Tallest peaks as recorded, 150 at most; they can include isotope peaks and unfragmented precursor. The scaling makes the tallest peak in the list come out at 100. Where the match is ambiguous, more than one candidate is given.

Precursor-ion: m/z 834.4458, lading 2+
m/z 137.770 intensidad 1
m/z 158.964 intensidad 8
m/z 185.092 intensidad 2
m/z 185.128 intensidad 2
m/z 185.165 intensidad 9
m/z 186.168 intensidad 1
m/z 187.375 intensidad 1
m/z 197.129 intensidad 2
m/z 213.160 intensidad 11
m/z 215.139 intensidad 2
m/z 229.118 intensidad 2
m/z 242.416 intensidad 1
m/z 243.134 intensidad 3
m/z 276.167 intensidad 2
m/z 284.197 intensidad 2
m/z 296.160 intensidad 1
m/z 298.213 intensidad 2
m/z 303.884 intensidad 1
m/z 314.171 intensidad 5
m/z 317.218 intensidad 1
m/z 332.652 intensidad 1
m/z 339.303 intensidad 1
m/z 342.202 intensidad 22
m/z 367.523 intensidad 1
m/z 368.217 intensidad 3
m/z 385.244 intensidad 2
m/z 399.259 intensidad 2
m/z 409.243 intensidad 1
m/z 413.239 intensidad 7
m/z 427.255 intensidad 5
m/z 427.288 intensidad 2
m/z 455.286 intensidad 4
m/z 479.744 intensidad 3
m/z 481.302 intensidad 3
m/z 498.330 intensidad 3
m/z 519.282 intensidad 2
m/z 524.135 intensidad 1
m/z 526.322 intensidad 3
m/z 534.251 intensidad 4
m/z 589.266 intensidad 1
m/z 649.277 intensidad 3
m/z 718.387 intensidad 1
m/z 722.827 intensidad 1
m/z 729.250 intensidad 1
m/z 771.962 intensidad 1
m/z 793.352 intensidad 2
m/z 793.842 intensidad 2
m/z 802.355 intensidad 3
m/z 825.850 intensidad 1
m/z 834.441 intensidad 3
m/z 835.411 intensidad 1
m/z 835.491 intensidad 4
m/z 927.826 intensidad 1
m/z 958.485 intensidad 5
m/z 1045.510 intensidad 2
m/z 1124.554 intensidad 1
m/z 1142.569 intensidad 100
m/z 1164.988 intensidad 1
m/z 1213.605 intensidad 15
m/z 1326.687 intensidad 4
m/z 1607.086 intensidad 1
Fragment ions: [(276.167, "y2 +TR"), (534.251, "y4 +EE"), (649.277, "y5 +D"), (958.485, "y8 +PVI"), (479.744, "y8^2"), (1045.510, "y9 +S"), (1142.569, "y10 +P"), (1213.605, "y11 +A"), (1326.687, "y12 +L"), (213.160, "b2 +LV"), (342.202, "b3 +E"), (455.286, "b4 +L"), (526.322, "b5 +A"), (1124.554, "y10-18"), (185.165, "a2"), (427.288, "a4"), (498.330, "a5"), (834.441, "precursor^2"), (185.092, "int. PS"), (185.128, "int. LA"), (197.129, "int. PV"), (215.139, "int. EL-28"), (229.118, "int. VE"), (243.134, "int. EL"), (296.160, "int. ELA-18"), (314.171, "int. ELA"), (413.239, "int. VELA"), (186.168, "a2 iso1")]
Top hit: LVELAPSPVIDEETR [0.99]
Formula: C73H122N18O26
Backbone bonds with an ion: 9 of 14
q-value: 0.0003
From protein: Acetyl-CoA/propionyl-CoA carboxylase, biotin carboxylation subunit (accC, A0A2K5ASZ3)
Residues: 239-253
Precursor neutral mass: 1666.877 Da

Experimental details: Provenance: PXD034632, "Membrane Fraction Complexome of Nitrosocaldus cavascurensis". The sample material stems from Candidatus Nitrosocaldus cavascurensis. Sample conditions: material: cell membrane fraction; medium: freshwater medium with 1 mM ammonium chloride and 1 mM pyruvate; setting: bioreactor batch culture at 68 °C, pH 7.0; extract: n-dodecyl-beta-D-maltoside solubilized membrane proteins, blue-native PAGE gel bands. Proteolysis was carried out with trypsin. Analysis was carried out on Q Exactive HF. These are deconvoluted peaks, so an ion of higher charge, the precursor included, can appear at its 1+ m/z.